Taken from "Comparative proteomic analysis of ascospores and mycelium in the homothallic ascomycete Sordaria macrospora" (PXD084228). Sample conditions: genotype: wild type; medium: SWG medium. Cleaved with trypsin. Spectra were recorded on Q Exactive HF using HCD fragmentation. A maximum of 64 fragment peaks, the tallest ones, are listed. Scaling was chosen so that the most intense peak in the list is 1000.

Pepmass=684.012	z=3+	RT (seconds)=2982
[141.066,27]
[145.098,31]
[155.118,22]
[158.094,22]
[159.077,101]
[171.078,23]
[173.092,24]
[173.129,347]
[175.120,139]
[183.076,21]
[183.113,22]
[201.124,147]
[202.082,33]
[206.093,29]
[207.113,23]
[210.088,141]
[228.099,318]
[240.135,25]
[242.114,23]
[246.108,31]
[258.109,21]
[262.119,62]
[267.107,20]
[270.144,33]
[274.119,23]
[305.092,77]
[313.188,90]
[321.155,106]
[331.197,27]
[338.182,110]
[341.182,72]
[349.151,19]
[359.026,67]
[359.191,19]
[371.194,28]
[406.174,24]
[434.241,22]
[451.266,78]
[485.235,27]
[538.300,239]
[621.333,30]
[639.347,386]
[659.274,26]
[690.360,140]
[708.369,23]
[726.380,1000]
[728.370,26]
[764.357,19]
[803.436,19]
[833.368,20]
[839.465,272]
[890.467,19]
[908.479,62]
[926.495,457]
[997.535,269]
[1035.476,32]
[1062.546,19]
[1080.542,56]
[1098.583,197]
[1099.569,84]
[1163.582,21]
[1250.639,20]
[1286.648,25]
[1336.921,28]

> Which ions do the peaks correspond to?
- 726.380: y6
- 926.495: y8
- 639.347: y5
- 173.129: int SL-CO
- 228.099: b3-H2O
- 839.465: y7
- 997.535: y9
- 538.300: y4
- 1098.583: y10
- 201.124: int SL
- 175.120: y1
- 338.182: y2
- 321.155: y2-NH3
- 159.077: b2
- 451.266: y3
- 341.182: b4-H2O
- 908.479: y8-H2O
- 262.119: int FN
- 202.082: int NS
- 1035.476: b11-H2O
- 145.098: int TA-CO
- 246.108: b3
- 621.333: y5-H2O
- 485.235: b6-H2O
- 141.066: b2-H2O
- 331.197: a4
- 1286.648: y12
- 406.174: int GSFN
- 173.092: int TA
- 708.369: y6-H2O
- 183.113: int SL-H2O
- 158.094: y1-NH3
- 434.241: y3-NH3
- 349.151: int SFN
- 764.357: b8
- 359.191: b4

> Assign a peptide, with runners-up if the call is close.
ASSLGSFNSTTASLSTSIYR
Conf.: 99%

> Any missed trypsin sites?
The peptide contains none.

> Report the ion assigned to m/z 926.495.
m/z 926.495 is identified as y8, representing the last 8 residues (SLSTSIYR), charge 1+.